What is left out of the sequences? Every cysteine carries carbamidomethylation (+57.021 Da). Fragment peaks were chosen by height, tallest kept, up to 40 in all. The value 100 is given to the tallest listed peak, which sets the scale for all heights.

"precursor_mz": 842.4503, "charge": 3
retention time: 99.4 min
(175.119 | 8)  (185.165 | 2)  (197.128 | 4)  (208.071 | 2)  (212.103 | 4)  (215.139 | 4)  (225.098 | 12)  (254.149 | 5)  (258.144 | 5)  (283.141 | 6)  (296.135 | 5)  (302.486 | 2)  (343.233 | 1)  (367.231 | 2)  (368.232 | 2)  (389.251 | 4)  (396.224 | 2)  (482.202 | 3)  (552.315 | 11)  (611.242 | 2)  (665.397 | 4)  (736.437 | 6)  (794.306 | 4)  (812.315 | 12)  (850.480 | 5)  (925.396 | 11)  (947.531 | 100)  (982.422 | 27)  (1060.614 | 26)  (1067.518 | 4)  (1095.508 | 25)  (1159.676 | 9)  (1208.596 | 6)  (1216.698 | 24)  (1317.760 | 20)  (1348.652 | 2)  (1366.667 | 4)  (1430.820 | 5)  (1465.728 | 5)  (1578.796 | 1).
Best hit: SHAADESNIGLLTGVLPNAIYTIR
Confidence: 99%
Modified residues: none
Calculated mass: 2524.3286 Da
Precursor error: +0.2 ppm
Matched intensity: 97%
Backbone bonds with an ion: 19 of 23
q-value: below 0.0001
Stretches of unproven order: S1-H2, A4-D5, S7-N8, T22-I23
Fragment annotation: y1 at 175.12; y3 at 389.25; y4 at 552.32; y5 at 665.40; y6 at 736.44; y7 at 850.48; y8 at 947.53; y9 at 1060.61; y10 at 1159.68; y11 at 1216.70; y12 at 1317.76; y13 at 1430.82; b2 at 225.10; b3 at 296.14; b5 at 482.20; b6 at 611.24; b8 at 812.32; b9 at 925.40; b10 at 982.42; b11 at 1095.51; b12 at 1208.60; b14 at 1366.67; b15 at 1465.73; b16 at 1578.80; b8-H2O at 794.31; b14-H2O at 1348.65; a11 at 1067.52; int(LT-H2O) at 197.13; int(PN) at 212.10; int(LT) at 215.14; int(TGV) at 258.14; int(PNA) at 283.14; int(GVLP) at 367.23; int(LPNA) at 396.22

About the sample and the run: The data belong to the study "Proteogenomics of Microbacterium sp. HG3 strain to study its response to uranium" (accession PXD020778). Origin (species): Microbacterium sp. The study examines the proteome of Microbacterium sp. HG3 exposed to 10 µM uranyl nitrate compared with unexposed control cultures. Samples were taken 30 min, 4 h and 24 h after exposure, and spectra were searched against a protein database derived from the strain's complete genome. Recorded for this sample: strain: HG3. The digestion used trypsin. Spectrometer: Q Exactive HF.